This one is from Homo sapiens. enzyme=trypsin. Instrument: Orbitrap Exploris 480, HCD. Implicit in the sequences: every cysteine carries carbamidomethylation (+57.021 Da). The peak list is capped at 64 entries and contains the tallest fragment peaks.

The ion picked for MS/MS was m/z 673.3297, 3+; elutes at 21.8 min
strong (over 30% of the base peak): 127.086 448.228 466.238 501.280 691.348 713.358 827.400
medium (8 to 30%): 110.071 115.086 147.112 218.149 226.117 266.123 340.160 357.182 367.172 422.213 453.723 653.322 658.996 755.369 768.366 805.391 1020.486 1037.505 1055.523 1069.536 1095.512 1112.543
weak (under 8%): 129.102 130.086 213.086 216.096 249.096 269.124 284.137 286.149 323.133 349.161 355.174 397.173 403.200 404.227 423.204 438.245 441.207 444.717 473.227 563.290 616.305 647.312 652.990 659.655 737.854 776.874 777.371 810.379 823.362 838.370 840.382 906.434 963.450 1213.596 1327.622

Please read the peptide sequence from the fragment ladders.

Precursor neutral mass is 2016.967 Da (m/z 673.3297, charge state 3+).

y ladder, starting at 19.018 for water plus a proton, read from the C-terminus:
y1 147.112: +128.094 = K
y2 218.149: +71.037 = A
y3 404.227: +186.078 = W
y4 501.280: +97.053 = P
y5 616.305: +115.025 = D
y6 713.358: +97.053 = P
y7 827.400: +114.042 = N
y9 1055.523: +228.123 = a gap that could be D + L/I, or E + V
y10 1112.543: +57.020 = G
y11 1213.596: +101.053 = T
y12 1327.622: +114.026 = N
From the last y ion up to MH+: 690.35 = a gap that this step does not resolve

b series, N-terminal end first, starting from the mass of a proton (1.007):
b2 266.123: +265.116 = a gap that could be H + Q
b3 367.172: +101.049 = T
b4 466.238: +99.066 = V
b5 563.290: +97.052 = P
b6 691.348: +128.058 = Q
b7 805.391: +114.043 = N
b8 906.434: +101.043 = T
b9 963.450: +57.016 = G
b10 1020.486: +57.036 = G

Between the cleavages of b 1020.486 and y 827.400, by the precursor mass: 171.10 = K(+43.01)

These singly charged ions give only part of the sequence: {265.116}TVPQNTGGK(+43.01)NPDPWAK.

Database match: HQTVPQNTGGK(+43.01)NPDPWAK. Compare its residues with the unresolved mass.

265.116 = HQ (calculated 265.117)
Total: 2016.977 Da calculated, 2016.967 Da from the precursor.

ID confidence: 90%
Interpreted peaks:
y1: 147.112
y2: 218.149
y3: 404.227
y4: 501.280
y5: 616.305
y6: 713.358
y6^2: 357.182
y7: 827.400
y9: 1055.523
y10: 1112.543
y11: 1213.596
y12: 1327.622
y14^2: 776.874
b2: 266.123
b3: 367.172
b4: 466.238
b5: 563.290
b6: 691.348
b7: 805.391
b7^2: 403.200
b8: 906.434
b8^2: 453.723
b9: 963.450
b10: 1020.486
b12^2: 653.322
y1-H2O: 129.102
y1-NH3: 130.086
y7-NH3: 810.379
y9-H2O: 1037.505
y10-NH3: 1095.512
y14-NH3^2: 768.366
b2-NH3: 249.096
b3-H2O: 349.161
b4-H2O: 448.228
b8-H2O^2: 444.717
b9-H2O^2: 473.227
a4: 438.245
internal-PD: 213.086
internal-NT: 216.096
internal-PQ: 226.117
internal-PW: 284.137
internal-K(+43.01)N: 286.149
internal-PQN: 340.160
internal-PWA: 355.174
internal-PQNT: 441.207
imm(H): 110.071
y14^2 M+1: 777.371